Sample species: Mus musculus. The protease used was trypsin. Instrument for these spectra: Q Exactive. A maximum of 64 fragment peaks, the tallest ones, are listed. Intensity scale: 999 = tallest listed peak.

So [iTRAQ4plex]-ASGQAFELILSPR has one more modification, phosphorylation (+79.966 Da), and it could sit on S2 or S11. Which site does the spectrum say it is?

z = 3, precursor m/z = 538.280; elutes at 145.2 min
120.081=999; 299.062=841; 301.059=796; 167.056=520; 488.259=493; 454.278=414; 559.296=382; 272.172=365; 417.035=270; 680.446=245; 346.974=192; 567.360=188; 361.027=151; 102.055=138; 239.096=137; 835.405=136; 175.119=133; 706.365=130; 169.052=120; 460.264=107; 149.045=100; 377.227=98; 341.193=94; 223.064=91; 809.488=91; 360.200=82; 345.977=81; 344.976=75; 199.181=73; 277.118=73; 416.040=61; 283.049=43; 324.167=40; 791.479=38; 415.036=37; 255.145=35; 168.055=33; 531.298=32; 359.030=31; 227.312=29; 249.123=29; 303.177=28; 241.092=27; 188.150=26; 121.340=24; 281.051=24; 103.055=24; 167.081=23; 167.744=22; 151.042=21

Position of the modification: S11. Written out: [iTRAQ4plex]-ASGQAFELILS[Phospho]PR. b_4 at 488.259, b_5 at 559.296 and b_7 at 835.405 can be explained by S11 but not by S2.

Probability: 99%
Labelled peaks: E immonium = 102.055; F immonium = 120.081; y_1 = 175.119; a_1 = 188.150; FE-CO internal = 249.123; y_2-NH3 = 255.145; y_2 = 272.172; FE internal = 277.118; b_2 = 303.177; y_5-H2O++ = 324.167; y_3-H3PO4 = 341.193; b_3 = 360.200; y_4-H3PO4 = 454.278; a_4 = 460.264; b_4 = 488.259; a_5 = 531.298; b_5 = 559.296; y_5-H3PO4 = 567.360; y_6-H3PO4 = 680.446; b_6 = 706.365; y_7-H3PO4 = 809.488; b_7 = 835.405